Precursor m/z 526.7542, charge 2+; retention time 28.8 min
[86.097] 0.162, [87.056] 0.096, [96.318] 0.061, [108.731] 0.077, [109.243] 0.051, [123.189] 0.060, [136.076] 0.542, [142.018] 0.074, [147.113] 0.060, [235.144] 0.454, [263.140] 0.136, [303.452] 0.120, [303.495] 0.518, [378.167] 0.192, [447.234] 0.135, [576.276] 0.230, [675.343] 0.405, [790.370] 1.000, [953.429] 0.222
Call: VYDVENTGR
Probability: 99%
Modifications: none; Mass error: +0.4 ppm; Cleavages seen: 5 of 8; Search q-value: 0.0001; From protein: Calpain-A (CalpA, Q11002); Protein's organism: Drosophila melanogaster; Precursor neutral mass: 1051.494 Da; Order taken from the database: N6-R9
Fragment matches:
[86.097] 0.162 [?], [87.056] 0.096 [imm(N)], [96.318] 0.061 [?], [108.731] 0.077 [?], [109.243] 0.051 [?], [123.189] 0.060 [?], [136.076] 0.542 [imm(Y)], [142.018] 0.074 [?], [147.113] 0.060 [?], [235.144] 0.454 [a2], [263.140] 0.136 [b2], [303.452] 0.120 [?], [303.495] 0.518 [?], [378.167] 0.192 [b3], [447.234] 0.135 [y4], [576.276] 0.230 [y5], [675.343] 0.405 [y6], [790.370] 1.000 [y7], [953.429] 0.222 [y8]

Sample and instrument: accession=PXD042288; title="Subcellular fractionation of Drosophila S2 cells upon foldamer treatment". Sampled organism(s): Drosophila melanogaster. The sample: material: cultured cells; medium: Schneider's Drosophila medium; time: 48 h. Proteins were subjected to digestion with trypsin. Fragment spectra were generated by HCD and measured on Q Exactive HF.